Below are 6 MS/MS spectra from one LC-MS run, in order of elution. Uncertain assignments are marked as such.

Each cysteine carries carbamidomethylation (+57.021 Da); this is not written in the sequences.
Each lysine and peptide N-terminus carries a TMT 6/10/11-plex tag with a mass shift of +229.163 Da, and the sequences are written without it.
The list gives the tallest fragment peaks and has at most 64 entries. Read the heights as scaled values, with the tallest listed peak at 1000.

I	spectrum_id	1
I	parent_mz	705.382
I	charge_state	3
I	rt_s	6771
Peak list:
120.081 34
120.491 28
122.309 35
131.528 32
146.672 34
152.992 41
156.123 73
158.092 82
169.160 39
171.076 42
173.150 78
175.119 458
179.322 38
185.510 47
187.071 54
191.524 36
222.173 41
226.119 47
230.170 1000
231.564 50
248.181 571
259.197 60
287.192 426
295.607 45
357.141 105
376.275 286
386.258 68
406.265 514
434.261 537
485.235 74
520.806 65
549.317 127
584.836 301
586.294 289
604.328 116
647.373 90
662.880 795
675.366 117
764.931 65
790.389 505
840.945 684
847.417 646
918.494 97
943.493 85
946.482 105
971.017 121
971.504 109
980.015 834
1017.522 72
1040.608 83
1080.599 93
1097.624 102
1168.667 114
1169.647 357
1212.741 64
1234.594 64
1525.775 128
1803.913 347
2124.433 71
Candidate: GFP[+15.9949]GADGVAGPKGPAGER
Probability: 75%
What each peak is:
ion	m/z
imm. F	120.08
y1-17	158.09
int P[+15.9949]G	171.08
y1	175.12
int AD	187.07
int AGP	226.12
cleaved tag	230.17
a1	259.20
b1	287.19
int P[+15.9949]GAD	357.14
a2	406.27
b2	434.26
y8^2+	520.81
y9^2+	549.32
y10^2+	584.84
y6	586.29
b4	604.33
a5	647.37
y12^2+	662.88
b5	675.37
b12^2+	764.93
b6	790.39
y16^2+	840.95
b7	847.42
a8	918.49
b8	946.48
b9	1017.52
y8	1040.61
y9-17	1080.60
y9	1097.62
y10	1168.67

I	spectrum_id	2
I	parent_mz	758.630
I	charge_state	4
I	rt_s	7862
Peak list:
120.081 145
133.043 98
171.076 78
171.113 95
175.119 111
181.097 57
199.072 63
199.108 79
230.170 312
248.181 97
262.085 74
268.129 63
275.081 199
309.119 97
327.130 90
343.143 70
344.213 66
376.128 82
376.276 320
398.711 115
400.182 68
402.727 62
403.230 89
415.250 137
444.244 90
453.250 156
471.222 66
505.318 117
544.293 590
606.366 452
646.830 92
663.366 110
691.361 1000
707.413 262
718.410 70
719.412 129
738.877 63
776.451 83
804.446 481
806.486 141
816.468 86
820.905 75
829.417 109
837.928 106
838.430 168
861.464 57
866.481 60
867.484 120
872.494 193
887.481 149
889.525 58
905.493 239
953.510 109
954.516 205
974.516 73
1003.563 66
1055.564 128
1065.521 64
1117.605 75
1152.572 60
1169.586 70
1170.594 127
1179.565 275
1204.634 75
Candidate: NAEFLTCNIPTSNASNNM[+15.9949]VTTEK picked at isotope +1
Probability: 90%
Close rivals: NAEFLTCNIP[+15.9949]TSNASNNMVTTEK picked at isotope +1 [5%]
The fragments leave the site open.
PTMs: oxidation on M18; Intensity explained: 68%; Bond coverage: 14 of 22; Source protein: Double-stranded RNA-specific adenosine deaminase (ADAR, P55265); Order not fixed by the main ion series: I9-N17
What each peak is under the best match:
ion	m/z
imm. F	120.08
imm. C(cam)	133.04
int PT-28	171.11
int PT-18	181.10
int PT	199.11
cleaved tag	230.17
int TC	262.09
int CN	275.08
b1	344.21
int TCN	376.13
y1	376.28
int PTSN	400.18
b2	415.25
int PTSNA	471.22
y2	505.32
b3	544.29
y3	606.37
a4	663.37
b4	691.36
y4	707.41
a5	776.45
b5	804.45
y5	806.49
b6-18	887.48
y6-64	889.53
b6	905.49
y6	953.51
y6 isotope	954.52
y7-64	1003.56
b7	1065.52
y8-64	1117.61
b8	1179.57
y9-64	1204.63

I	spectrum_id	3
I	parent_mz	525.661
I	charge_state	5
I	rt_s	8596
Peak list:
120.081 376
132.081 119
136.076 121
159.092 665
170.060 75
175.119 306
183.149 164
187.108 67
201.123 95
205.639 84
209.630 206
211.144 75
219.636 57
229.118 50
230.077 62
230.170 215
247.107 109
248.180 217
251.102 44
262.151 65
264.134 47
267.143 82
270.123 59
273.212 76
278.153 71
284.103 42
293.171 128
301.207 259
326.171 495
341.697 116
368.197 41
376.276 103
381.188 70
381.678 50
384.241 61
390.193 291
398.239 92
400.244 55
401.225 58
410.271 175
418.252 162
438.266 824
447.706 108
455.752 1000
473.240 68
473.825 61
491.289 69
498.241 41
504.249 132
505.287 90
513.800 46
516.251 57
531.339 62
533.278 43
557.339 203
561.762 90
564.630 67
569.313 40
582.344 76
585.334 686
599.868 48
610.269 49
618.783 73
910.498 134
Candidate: AHFPLDVQWNDLDYM[+15.9949]DSRR picked at isotope +1
Probability: 80%
Close rivals: AHFPLDVQW[+15.9949]NDLDYMDSRR picked at isotope +1 [10%]
The fragments leave the site open.
Source protein: Lysosomal alpha-glucosidase (GAA, P10253)
What each peak is under the best match:
ion	m/z
imm. F	120.08
imm. Y	136.08
imm. W	159.09
y1	175.12
int PL-28	183.15
int LD-28	201.12
y3^2+	209.63
int PL	211.14
b2^2+	219.64
int LD	229.12
int ND	230.08
cleaved tag	230.17
y4^2+	267.14
a1	273.21
b3^2+	293.17
b1	301.21
int PLD	326.17
b4^2+	341.70
b5^2+	398.24
y3-18	400.24
y3-17	401.23
a2	410.27
y3	418.25
b2	438.27
b6^2+	455.75
int FPLD	473.24
b7^2+	505.29
y4-17	516.25
y4	533.28
a3	557.34
b8^2+	569.31
b3	585.33
y14^3+	610.27
b6	910.50

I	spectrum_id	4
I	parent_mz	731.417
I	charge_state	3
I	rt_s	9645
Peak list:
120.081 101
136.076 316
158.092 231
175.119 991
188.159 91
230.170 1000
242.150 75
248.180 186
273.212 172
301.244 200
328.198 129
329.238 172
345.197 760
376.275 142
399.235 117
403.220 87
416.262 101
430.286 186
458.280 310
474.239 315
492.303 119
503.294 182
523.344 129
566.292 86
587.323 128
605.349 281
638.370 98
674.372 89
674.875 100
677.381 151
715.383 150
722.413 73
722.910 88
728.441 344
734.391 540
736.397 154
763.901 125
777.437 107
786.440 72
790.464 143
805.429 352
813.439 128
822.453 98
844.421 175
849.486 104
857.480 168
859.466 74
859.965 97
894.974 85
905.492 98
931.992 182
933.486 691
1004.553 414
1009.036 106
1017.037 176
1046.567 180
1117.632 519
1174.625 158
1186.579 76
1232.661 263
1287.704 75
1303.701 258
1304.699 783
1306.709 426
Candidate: VYQGLYCVAIRDFK picked at isotope +2
Probability: 75%
What each peak is:
ion	m/z
imm. F	120.08
imm. Y	136.08
cleaved tag	230.17
a1	301.24
b1	329.24
y1	376.28
b2	492.30
y2	523.34
y3	638.37
b4	677.38
y4-17	777.44
b5	790.46

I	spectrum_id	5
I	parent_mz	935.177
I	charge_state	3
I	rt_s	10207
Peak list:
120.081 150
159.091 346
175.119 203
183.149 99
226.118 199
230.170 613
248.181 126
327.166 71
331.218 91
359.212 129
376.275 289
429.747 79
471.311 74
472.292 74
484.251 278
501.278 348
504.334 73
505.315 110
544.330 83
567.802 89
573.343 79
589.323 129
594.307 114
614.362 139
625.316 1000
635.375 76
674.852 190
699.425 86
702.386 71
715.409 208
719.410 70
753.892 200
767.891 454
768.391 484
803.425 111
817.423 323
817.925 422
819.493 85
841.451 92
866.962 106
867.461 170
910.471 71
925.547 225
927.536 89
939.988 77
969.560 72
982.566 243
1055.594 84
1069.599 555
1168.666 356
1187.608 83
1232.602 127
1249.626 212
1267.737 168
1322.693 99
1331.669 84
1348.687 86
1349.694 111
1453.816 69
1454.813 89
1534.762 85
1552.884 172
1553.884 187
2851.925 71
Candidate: ELTERFEDVWVVSGPLTLPQTR picked at isotope +2
Probability: 99%
PTMs: only the fixed ones; Intensity explained: 79%; Bond coverage: 17 of 21; Source protein: Nuclease EXOG, mitochondrial (EXOG, Q9Y2C4); Order not fixed by the main ion series: F6-E7, P15-L16, P19-T21
What each peak is:
ion	m/z
imm. F	120.08
imm. W	159.09
y1	175.12
int PQ	226.12
cleaved tag	230.17
int PQT	327.17
a1	331.22
b1	359.21
b5^2+	429.75
b2	472.29
y4-17	484.25
y4	501.28
b7^2+	567.80
b3	573.34
y5	614.36
b8^2+	625.32
b9^2+	674.85
b4	702.39
y6	715.41
b10^2+	767.89
b10^2+ isotope	768.39
b11^2+	817.42
b11^2+ isotope	817.93
b12^2+	866.96
b12^2+ isotope	867.46
b13^2+	910.47
y8	925.55
y9	982.57
y10	1069.60
y11	1168.67
b8-17	1232.60
b8	1249.63
y12	1267.74
b9-17	1331.67
b9	1348.69
b9 isotope	1349.69
y13	1453.82
y13 isotope	1454.81
b10	1534.76
y14	1552.88
y14 isotope	1553.88

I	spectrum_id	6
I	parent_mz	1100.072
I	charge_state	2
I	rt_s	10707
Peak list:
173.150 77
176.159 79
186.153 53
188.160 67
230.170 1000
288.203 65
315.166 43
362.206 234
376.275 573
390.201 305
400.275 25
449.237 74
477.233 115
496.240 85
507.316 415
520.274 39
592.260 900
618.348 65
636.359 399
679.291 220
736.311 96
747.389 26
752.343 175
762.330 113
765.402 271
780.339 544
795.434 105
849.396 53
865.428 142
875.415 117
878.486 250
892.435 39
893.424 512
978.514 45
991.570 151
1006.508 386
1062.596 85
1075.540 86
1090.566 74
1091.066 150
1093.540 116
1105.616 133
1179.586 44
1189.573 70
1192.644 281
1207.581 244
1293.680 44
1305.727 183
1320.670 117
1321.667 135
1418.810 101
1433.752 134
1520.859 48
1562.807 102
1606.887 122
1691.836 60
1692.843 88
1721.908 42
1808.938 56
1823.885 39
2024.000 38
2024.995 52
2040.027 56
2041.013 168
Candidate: CSDSTLLSNLLEEMK picked at isotope +1
Probability: 99%
PTMs: only the fixed ones; Intensity explained: 87%; Bond coverage: 14 of 14; Source protein: AP-3 complex subunit delta-1 (AP3D1, O14617); Order not fixed by the main ion series: none
What each peak is:
ion	m/z
cleaved tag	230.17
int LSN	315.17
a1	362.21
y1	376.28
b1	390.20
a2	449.24
b2	477.23
y2	507.32
b3	592.26
y3-18	618.35
y3	636.36
b4	679.29
y4-18	747.39
a5	752.34
b5-18	762.33
y4	765.40
b5	780.34
y12-17^2+	795.43
a6	865.43
b6-18	875.42
y5	878.49
b6	893.42
a7	978.51
y6	991.57
b7	1006.51
p-18^2+	1090.57
p-17^2+	1091.07
b8	1093.54
y7	1105.62
a9	1179.59
b9-18	1189.57
y8	1192.64
b9	1207.58
y9	1305.73
b10	1320.67
b10 isotope	1321.67
y10	1418.81
b11	1433.75
y12	1606.89
b13	1691.84
b13 isotope	1692.84
y13	1721.91
y14	1808.94

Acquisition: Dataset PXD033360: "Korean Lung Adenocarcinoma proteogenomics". The sample comes from Homo sapiens. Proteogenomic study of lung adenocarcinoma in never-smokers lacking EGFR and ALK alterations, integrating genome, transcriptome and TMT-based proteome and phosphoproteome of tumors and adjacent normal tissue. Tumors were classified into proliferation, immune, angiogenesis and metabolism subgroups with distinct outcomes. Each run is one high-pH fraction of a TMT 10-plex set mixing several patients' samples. The sample: material: lung tissue; clinical group: never-smoker lung adenocarcinoma without EGFR or ALK alteration; extract: tryptic peptides, high-pH reversed-phase fraction, global proteome; fraction: 21. Cleaved with trypsin. How were the spectra acquired? On Q Exactive, using HCD.